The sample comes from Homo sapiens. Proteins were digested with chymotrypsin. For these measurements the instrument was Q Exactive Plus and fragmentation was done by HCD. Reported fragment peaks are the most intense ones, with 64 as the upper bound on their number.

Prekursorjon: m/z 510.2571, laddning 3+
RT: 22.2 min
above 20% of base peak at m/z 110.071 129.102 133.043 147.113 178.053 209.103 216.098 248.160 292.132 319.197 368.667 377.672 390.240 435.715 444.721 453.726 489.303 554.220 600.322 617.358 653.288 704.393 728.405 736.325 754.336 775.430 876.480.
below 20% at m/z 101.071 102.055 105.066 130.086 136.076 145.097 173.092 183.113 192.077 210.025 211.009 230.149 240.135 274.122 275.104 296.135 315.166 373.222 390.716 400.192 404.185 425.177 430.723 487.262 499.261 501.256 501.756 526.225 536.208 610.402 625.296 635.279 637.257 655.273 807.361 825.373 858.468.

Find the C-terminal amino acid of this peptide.
K (lysine).

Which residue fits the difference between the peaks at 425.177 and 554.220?
The step is 129.043; glutamate (E) has residue mass 129.043 and matches it.

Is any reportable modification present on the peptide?
No reportable modification.

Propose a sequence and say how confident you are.
AHSEEVTASQVAATK
Conf.: confident

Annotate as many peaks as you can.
{"y1": 147.113, "y2": 248.160, "y3": 319.197, "y5": 489.303, "y6": 617.358, "y7": 704.393, "y8": 775.430, "y9": 876.480, "b2": 209.103, "b3": 296.135, "b4": 425.177, "b5": 554.220, "b6": 653.288, "b7": 754.336, "b7^2+": 377.672, "b8": 825.373, "y1-H2O": 129.102, "y1-NH3": 130.086, "y2-H2O": 230.149, "y9-H2O": 858.468, "b5-H2O": 536.208, "b6-H2O": 635.279, "b7-H2O": 736.325, "b7-H2O^2+": 368.667, "b8-H2O": 807.361, "b8-H2O^2+": 404.185, "a5": 526.225, "a6": 625.296, "int. TA-CO": 145.097, "int. TA": 173.092, "int. SQ": 216.098, "int. SQV": 315.166, "imm. Q": 101.071, "imm. E": 102.055, "imm. H": 110.071}

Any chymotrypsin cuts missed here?
Count: 0.

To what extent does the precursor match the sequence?
The computed m/z is 510.2582; the error is therefore -2.2 ppm.

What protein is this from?
Plectin (PLEC, Q15149), residues 2747 to 2761.

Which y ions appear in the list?
y1, y2, y3, y5, y6, y7, y8 and y9.